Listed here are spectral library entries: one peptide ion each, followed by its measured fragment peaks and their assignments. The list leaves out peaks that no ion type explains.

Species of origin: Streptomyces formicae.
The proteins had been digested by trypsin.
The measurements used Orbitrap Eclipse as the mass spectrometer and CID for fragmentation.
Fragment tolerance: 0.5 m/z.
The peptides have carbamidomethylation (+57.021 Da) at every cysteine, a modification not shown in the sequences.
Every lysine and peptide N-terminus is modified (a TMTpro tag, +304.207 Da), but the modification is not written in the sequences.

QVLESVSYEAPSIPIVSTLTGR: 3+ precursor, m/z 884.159
515.33  105 b2-NH3
547.38  33 y5
620.91  314 y12^2
634.40  90 y6
645.41  60 b3
656.36  136 y13^2
670.40  428 b9^2
705.92  676 b10^2
733.51  58 y7
774.49  101 b4
788.99  97 b12-H2O^2
845.48  436 b13-H2O^2
846.05  313 y16^2
854.46  67 b13^2
861.44  32 b5
942.55  56 b6-H2O
943.57  789 y9
944.55  244 y9 M+1
960.56  241 b6
961.56  68 b6 M+1
1029.61  95 b7-H2O
1047.59  120 b7
1048.64  69 b7 M+1
1056.72  65 y10
1210.15  52 b20^2
1210.66  103 b8
1222.74  38 y12-H2O
1240.78  999 y12
1241.74  456 y12 M+1
1311.78  140 y13
1312.73  63 y13 M+1
1339.74  120 b9
1340.69  53 b9 M+1
1410.76  338 b10
1411.75  166 b10 M+1
1440.79  56 y14
1707.96  31 b13
Certainty: 0.99